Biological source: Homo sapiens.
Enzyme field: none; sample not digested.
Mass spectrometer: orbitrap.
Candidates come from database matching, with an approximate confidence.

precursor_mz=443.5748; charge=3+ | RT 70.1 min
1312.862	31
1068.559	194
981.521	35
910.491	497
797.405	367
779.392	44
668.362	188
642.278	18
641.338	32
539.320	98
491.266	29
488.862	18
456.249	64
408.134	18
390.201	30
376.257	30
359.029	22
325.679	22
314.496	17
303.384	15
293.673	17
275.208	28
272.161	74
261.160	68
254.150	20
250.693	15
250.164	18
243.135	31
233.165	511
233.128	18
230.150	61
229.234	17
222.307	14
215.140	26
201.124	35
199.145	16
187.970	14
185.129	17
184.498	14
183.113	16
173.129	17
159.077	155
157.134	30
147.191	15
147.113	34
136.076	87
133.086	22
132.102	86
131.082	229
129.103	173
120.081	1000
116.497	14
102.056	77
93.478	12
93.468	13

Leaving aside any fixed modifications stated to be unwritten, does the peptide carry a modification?
None to report.

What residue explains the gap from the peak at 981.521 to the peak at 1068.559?
Here the gap is 87.038, a match for serine (S) with its residue mass of 87.032.

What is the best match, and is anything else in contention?
FLSALEEYTKK
Reliability: 99%

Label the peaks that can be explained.
102.056 -> immonium E, 120.081 -> immonium F, 129.103 -> y1-H2O, 131.082 -> int SA-CO, 136.076 -> immonium Y, 147.113 -> y1, 157.134 -> int AL-CO, 159.077 -> int SA, 173.129 -> int LS-CO, 183.113 -> int LS-H2O, 185.129 -> int AL, 201.124 -> int LS, 215.140 -> int LE-CO, 230.150 -> int TK, 233.165 -> a2, 243.135 -> int LE, 254.150 -> int LSA-H2O, 261.160 -> b2, 272.161 -> int LSA, 275.208 -> y2, 325.679 -> y5-H2O++, 376.257 -> y3, 390.201 -> y6-H2O++, 491.266 -> y8++, 539.320 -> y4, 668.362 -> y5, 779.392 -> y6-H2O, 797.405 -> y6, 910.491 -> y7, 981.521 -> y8, 1068.559 -> y9